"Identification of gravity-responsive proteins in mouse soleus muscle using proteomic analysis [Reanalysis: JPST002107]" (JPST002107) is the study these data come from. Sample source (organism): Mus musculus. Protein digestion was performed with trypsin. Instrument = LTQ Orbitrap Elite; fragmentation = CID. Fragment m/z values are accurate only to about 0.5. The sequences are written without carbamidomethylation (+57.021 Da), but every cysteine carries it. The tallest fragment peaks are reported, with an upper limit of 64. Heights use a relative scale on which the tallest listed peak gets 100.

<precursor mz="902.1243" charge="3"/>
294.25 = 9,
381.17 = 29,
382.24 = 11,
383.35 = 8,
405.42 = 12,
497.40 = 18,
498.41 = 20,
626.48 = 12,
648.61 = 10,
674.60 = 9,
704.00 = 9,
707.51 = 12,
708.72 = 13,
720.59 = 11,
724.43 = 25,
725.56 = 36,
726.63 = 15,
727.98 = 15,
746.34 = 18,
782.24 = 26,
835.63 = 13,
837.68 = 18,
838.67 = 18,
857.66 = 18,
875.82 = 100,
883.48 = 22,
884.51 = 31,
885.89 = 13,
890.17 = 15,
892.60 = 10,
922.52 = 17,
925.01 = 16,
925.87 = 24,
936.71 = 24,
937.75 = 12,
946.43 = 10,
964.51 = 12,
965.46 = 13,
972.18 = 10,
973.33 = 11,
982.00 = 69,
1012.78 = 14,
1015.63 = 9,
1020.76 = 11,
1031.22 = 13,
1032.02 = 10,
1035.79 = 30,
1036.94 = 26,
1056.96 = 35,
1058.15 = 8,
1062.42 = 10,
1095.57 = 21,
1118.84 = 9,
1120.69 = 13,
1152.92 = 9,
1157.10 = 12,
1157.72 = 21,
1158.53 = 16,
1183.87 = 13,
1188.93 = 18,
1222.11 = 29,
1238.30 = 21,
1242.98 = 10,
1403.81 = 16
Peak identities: 381.17 y3, 707.51 y7, 835.63 y8, 875.82 y16²⁺, 982.00 y18²⁺, 1095.57 y20²⁺, 1152.92 y21²⁺, 1188.93 y22²⁺, 1238.30 y23²⁺, 1056.96 b20²⁺, 724.43 b7-H2O, 1222.11 b23-H2O²⁺
Interpretation: QTVADQVLVGSYCVFSN(+0.98)QGGLVHPK [weak, 45%]; QTVADQVLVGSYCVFSNQGGLVHPK at M+1 [very weak, 25%]; QTVADQVLVGSYCVFSNQ(+0.98)GGLVHPK [very weak, 10%]